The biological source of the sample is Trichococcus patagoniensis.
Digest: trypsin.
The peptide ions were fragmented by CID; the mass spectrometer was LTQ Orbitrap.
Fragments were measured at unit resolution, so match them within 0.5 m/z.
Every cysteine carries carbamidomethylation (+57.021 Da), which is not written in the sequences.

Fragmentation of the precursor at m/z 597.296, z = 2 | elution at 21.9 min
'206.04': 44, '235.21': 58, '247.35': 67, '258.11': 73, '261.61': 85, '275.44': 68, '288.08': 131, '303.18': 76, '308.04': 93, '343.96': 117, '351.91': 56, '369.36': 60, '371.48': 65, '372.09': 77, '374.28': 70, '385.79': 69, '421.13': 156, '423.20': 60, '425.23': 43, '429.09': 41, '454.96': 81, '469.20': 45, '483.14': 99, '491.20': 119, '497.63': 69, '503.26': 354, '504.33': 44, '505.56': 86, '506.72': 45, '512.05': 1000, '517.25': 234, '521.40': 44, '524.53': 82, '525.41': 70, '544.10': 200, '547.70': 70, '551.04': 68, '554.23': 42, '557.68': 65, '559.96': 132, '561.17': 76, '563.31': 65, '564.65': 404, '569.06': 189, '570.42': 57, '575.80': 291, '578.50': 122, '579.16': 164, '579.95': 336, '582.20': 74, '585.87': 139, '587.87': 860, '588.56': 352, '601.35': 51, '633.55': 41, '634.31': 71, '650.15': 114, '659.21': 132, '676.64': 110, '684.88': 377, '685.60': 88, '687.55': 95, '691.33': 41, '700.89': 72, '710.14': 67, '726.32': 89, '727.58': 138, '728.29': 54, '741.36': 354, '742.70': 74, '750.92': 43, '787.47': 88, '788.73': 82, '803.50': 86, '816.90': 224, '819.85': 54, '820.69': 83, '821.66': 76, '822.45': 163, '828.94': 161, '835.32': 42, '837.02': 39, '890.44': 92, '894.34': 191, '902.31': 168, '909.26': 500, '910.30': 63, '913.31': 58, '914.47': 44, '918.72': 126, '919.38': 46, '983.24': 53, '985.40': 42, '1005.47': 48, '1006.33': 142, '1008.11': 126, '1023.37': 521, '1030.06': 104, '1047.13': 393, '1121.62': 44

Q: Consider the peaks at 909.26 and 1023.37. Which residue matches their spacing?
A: For a gap of 114.11, the match is asparagine (N), with residue mass 114.04.

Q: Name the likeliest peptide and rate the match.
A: GINSGDFEVQK [almost certain, 99%]

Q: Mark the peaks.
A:
503.26  y4
650.15  y5
822.45  y7
909.26  y8
1023.37  y9
512.05  y9^2
372.09  b4
429.09  b5
544.10  b6
691.33  b7
919.38  b9
1047.13  b10
258.11  y2-17
1005.47  y9-18
1006.33  y9-17
902.31  b9-17
343.96  a4
587.87  p-18^2
504.33  y4 isotope
910.30  y8 isotope

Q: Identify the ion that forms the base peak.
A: m/z 512.05 = y9^2; the last 9 residues (NSGDFEVQK), charge 2+.

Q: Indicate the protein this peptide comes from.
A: site-specific DNA-methyltransferase (adenine-specific) (C8U37_11131, A0A2T5IJE4), residues 101 to 111.

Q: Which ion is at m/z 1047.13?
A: That peak, m/z 1047.13, is b10: the first 10 residues (GINSGDFEVQ), charge 1+.

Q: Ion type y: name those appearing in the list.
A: y4, y5, y7, y8 and y9.